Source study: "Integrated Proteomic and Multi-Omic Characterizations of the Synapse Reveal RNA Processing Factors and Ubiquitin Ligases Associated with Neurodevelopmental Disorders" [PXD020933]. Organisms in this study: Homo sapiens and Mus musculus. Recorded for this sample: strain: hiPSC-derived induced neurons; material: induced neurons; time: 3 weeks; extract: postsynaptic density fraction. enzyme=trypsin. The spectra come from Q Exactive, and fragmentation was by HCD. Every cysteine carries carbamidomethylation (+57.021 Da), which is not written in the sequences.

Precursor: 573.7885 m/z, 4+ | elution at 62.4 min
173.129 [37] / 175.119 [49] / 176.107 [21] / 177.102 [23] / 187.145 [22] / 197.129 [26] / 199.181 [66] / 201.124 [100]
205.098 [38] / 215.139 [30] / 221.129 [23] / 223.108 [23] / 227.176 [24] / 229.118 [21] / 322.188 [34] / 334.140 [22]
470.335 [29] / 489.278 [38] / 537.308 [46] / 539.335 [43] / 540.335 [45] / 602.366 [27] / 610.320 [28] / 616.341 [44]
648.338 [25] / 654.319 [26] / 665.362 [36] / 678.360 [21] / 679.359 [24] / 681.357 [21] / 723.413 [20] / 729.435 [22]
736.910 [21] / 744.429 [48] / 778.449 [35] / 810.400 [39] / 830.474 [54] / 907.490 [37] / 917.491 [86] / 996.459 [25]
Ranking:
* YSLLDHGEGNFDVDKLSGAVR [60%]
Observed mass: 2291.125 Da
Marked peaks:
ion	m/z
y1	175.119
y5	489.278
y6	602.366
y19(3+)	681.357
a2	223.108